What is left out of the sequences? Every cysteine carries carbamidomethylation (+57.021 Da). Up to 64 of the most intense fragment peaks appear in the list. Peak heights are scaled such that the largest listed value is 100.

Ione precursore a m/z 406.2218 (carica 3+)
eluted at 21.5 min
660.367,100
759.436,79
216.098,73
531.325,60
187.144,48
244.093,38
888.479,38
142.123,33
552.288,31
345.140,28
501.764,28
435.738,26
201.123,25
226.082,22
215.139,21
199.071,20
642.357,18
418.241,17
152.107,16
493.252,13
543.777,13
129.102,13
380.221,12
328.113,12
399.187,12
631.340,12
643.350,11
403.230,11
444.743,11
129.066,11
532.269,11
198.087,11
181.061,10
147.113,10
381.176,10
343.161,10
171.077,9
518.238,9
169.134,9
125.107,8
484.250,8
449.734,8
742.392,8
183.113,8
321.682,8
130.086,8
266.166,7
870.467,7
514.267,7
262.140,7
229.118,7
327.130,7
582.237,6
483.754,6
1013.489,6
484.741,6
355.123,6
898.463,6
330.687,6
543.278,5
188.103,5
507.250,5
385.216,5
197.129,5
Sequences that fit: {"LTNEVELRDK": "99%"}
Molecular formula: C51H89N15O19 | Calculated monoisotopic mass: 1215.6459 Da | Mass error: -1.9 ppm | Explained intensity: 74% | Bond coverage: 9 of 9 | Observed mass: 1215.644 Da
Assigned peaks: 129.10 -> y1-H2O; 130.09 -> y1-NH3; 147.11 -> y1; 187.14 -> a2; 188.10 -> TN-CO internal; 197.13 -> b2-H2O; 198.09 -> TN-H2O internal; 201.12 -> EV-CO internal; 215.14 -> b2; 216.10 -> TN internal; 226.08 -> NE-H2O internal; 229.12 -> EV internal; 244.09 -> NE internal; 262.14 -> y2; 266.17 -> y4++; 321.68 -> y5-H2O++; 327.13 -> TNE-H2O internal; 330.69 -> y5++; 343.16 -> NEV internal; 345.14 -> TNE internal; 380.22 -> y6++; 385.22 -> LRD internal; 418.24 -> y3; 435.74 -> y7-H2O++; 444.74 -> y7++; 493.25 -> y8-NH3++; 501.76 -> y8++; 531.33 -> y4; 543.28 -> y9-H2O++; 543.78 -> y9-NH3++; 552.29 -> y9++; 642.36 -> y5-H2O; 660.37 -> y5; 759.44 -> y6; 870.47 -> y7-H2O; 888.48 -> y7

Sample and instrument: Conditions of this sample: run type: standard. The method of fragmentation was HCD. Source: synthetic peptides.